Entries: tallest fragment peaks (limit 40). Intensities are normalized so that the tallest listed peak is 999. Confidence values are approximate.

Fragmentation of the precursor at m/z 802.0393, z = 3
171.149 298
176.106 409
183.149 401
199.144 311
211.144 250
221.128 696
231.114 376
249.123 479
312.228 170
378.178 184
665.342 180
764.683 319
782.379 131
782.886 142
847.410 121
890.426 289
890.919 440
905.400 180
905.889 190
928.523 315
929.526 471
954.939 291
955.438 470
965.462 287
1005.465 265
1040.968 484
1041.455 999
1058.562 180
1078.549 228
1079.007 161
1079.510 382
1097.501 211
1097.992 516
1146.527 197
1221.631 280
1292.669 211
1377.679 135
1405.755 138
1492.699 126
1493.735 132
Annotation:
955.44,y16²⁺+i
183.15,a2
954.94,y16²⁺
211.14,b2
1097.50,y19²⁺
905.40,y15²⁺
Assignment: LPIGDVATQ(+0.98)YFADRDMFC(+57.02)AGR (outside chance, 30%)
Observed mass: 2403.096 Da

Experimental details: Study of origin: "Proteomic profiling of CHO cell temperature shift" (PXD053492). The sample comes from Cricetulus griseus. Cells were lysed in RIPA buffer with sonication, then digested with trypsin by semi-automated SP3. Peptides were separated by nano C18 reversed-phase LC with a 150 min gradient and analysed by Orbitrap DDA (top 20 HCD) in positive mode. Digestion protease: trypsin. The mass spectrometer used was Orbitrap Eclipse, with HCD as the fragmentation method.